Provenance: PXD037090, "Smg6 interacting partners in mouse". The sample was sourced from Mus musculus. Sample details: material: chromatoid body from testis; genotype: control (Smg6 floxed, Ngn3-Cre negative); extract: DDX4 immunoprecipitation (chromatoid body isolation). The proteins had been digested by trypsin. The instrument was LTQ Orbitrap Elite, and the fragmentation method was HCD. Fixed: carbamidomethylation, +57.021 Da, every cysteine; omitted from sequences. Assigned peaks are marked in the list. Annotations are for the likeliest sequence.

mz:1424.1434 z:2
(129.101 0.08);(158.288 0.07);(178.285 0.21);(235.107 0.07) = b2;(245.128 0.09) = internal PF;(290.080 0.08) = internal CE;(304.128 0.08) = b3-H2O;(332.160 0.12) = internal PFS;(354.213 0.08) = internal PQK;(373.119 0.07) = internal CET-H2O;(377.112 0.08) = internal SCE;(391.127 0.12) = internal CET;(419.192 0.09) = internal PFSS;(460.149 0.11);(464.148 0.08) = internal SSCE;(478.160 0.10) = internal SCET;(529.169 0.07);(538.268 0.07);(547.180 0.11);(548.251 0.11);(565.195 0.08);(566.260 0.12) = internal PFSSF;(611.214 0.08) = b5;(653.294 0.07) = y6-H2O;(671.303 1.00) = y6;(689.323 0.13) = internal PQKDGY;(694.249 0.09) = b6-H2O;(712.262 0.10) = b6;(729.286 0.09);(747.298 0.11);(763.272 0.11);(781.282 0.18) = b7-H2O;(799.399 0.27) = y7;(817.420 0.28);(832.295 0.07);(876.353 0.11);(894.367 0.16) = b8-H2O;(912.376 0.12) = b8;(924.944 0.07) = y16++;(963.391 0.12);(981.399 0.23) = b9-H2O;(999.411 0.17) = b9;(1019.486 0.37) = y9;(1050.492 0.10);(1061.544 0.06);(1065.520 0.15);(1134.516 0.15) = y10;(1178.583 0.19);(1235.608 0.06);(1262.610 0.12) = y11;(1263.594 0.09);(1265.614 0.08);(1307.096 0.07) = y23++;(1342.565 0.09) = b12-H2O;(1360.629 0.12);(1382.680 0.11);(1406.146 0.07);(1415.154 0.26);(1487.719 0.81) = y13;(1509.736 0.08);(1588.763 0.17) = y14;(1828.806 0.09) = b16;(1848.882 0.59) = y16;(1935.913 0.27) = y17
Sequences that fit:
  FSSCETSLSPYTPQKDGYKPFSSFS, near certain, 99%
Molecular formula: C128H183N29O43S | Monoisotopic mass: 2846.2745 Da | Error: -0.8 ppm | Cleavages seen: 12 of 24 | Taxon: Mus musculus | Residues the ladder does not order: F1-S2, S3-E5, S7-L8, P10-Y11, P13-Q14, G17-Y18, P20-S25